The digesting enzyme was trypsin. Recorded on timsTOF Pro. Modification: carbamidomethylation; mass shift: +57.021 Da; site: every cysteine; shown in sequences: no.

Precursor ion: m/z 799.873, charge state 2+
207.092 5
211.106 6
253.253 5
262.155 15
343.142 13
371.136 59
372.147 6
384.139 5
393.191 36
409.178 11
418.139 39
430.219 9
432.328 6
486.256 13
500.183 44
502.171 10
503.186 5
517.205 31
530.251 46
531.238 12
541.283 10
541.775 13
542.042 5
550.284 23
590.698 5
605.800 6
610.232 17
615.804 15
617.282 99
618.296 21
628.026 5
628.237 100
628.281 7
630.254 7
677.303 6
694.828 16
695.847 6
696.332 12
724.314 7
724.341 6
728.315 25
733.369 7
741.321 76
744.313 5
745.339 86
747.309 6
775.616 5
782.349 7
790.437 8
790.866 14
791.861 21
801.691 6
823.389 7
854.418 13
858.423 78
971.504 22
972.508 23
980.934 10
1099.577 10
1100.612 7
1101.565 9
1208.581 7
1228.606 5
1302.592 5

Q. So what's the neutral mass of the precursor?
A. 1597.731 Da. Working: subtract the proton mass 1.00728 from the m/z, then multiply by 2.

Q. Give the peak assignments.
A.
- 262.16: y2
- 393.19: y3
- 530.25: y4
- 617.28: y5
- 745.34: y6
- 858.42: y7
- 971.50: y8
- 486.26: y8++
- 1099.58: y9
- 550.28: y9++
- 1228.61: y10
- 694.83: y11++
- 211.11: b2
- 371.14: b3
- 500.18: b4
- 628.24: b5
- 741.32: b6
- 854.42: b7
- 728.32: y6-NH3
- 541.28: y9-H2O++
- 541.78: y9-NH3++
- 605.80: y10-H2O++
- 610.23: b5-H2O
- 343.14: a3
- 790.87: parent-H2O++
- 418.14: CEQ internal
- 517.21: VCEQ internal
- 972.51: y8 iso1

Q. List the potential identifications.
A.
* (-17.03)-QVCEQLIQSHMSR, 0.99

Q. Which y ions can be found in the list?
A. y2, y3, y4, y5, y6, y7, y8, y9, y10 and y11.

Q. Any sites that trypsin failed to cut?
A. None present.